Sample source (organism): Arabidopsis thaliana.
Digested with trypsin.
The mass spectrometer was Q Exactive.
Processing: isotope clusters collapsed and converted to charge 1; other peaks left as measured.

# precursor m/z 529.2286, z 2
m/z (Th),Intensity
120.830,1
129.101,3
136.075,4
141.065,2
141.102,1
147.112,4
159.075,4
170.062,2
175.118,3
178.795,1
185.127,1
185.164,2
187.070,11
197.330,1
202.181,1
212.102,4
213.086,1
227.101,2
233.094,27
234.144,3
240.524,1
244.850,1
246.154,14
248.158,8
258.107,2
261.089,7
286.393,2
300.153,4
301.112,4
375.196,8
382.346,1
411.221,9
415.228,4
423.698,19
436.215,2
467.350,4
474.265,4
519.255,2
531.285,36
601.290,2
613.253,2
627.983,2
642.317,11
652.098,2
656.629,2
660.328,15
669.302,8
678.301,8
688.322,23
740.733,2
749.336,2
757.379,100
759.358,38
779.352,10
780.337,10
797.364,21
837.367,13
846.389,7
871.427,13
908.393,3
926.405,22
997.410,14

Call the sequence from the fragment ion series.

Precursor m/z 529.2286 at 2+ works out to 1056.443 Da neutral mass.

Start at 19.018 (water plus a proton) and follow the y series from the C-terminus:
y1 147.112: +128.094 = K
y2 248.158: +101.046 = T
y3 411.221: +163.063 = Y
y5 669.302: +258.081 = a mass that would fit E + E
y6 797.364: +128.062 = Q
y7 926.405: +129.041 = E
End of the y ladder to MH+: 131.04 = M

So far the sequence reads MEQ[258.081 Da]YTK, with masses in place of the unread parts.

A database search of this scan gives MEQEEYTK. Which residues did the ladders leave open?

The gap of 258.081 is EE, calculated 258.085.
Peptide mass: 1056.443 Da (calculated).

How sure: 0.99
Ions assigned: y1-18 at 129.101, Imm-Y at 136.075, y1 at 147.112, a2 at 233.094, y2 at 248.158, b2 at 261.089, y3 at 411.221, y5 at 669.302, y6-18 at 779.352, y6-17 at 780.337, y6 at 797.364, y7-18 at 908.393, y7 at 926.405